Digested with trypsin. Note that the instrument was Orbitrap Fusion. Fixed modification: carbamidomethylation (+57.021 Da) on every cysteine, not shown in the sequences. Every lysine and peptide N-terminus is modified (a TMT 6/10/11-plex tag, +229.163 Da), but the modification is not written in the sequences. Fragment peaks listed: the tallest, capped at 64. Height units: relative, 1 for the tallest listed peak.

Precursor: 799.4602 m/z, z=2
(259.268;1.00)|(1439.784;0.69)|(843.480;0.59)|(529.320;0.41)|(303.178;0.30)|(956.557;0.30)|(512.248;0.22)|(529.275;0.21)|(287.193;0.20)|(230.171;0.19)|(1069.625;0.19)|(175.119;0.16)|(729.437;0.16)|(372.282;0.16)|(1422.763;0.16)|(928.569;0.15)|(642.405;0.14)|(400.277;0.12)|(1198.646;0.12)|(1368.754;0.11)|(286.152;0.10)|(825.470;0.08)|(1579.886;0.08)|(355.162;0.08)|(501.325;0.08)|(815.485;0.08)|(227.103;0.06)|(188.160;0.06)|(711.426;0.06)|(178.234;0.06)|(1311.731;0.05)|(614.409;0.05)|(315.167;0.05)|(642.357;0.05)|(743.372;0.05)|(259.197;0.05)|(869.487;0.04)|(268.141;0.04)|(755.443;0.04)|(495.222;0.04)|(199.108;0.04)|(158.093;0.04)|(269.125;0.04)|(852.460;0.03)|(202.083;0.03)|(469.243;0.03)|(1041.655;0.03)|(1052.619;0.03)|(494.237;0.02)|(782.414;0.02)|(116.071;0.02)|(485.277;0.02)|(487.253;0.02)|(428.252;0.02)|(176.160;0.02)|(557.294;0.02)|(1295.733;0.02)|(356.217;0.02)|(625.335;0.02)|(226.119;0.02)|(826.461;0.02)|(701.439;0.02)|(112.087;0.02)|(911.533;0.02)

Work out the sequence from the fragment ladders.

The neutral mass of the precursor (m/z 799.4602, 2+) is 1596.906 Da.

Start at 19.018 (water plus a proton) and follow the y series from the C-terminus:
y1 175.119: +156.101 = R
y2 303.178: +128.059 = Q
y4 529.275: +226.097 = maybe E + P; order not shown
y5 642.357: +113.082 = L/I
y6 755.443: +113.086 = L/I
y7 869.487: +114.044 = N
y? 1198.646: +329.159 = an unresolved gap
y? 1311.731: +113.085 = L/I
Final y -> MH+: 286.18 = G with the terminal +229.16

With a proton (1.007) as the starting point, the b ladder from the N-terminus reads:
b1 287.193: +286.186 = G with the terminal +229.16
b2 400.277: +113.084 = L/I
b3 529.320: +129.043 = E
b4 642.405: +113.085 = L/I
b5 729.437: +87.032 = S
b6 843.480: +114.043 = N
b7 956.557: +113.077 = L/I
b? 1295.733: +339.176 = an unresolved gap
From the last b ion to the whole peptide (MH+, less water): 284.17 = maybe Q + R; order not shown

Result: GLELSNLL[gap 226.097]QR, incomplete where a mass is shown. Any L could be I.

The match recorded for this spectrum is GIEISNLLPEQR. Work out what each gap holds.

PE accounts for the 226.097 gap (calc. 226.095).
Calculated mass 1596.904 Da; observed 1596.906 Da.

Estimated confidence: firm
Assigned peaks: b6 = 843.48; b3 = 529.32; y2 = 303.18; b7 = 956.56; y4-NH3 = 512.25; y4 = 529.28; b1 = 287.19; whole tag = 230.17; y1 = 175.12; b5 = 729.44; a2 = 372.28; a7 = 928.57; b4 = 642.41; b2 = 400.28; y10 = 1198.65; y2-NH3 = 286.15; b6-H2O = 825.47; internal-PEQ = 355.16; a3 = 501.33; a6 = 815.49; internal-PE = 227.10; b5-H2O = 711.43; y11 = 1311.73; a4 = 614.41; internal-ISN = 315.17; y5 = 642.36; a1 = 259.20; y7 = 869.49; y6 = 755.44; internal-PE-CO = 199.11; y1-NH3 = 158.09; y7-NH3 = 852.46; internal-SN = 202.08; b8-NH3 = 1052.62; internal-ISNL = 428.25; b10 = 1295.73; internal-IEI = 356.22; y5-NH3 = 625.34; b6-NH3 = 826.46; a5 = 701.44; imm(R-NH3) = 112.09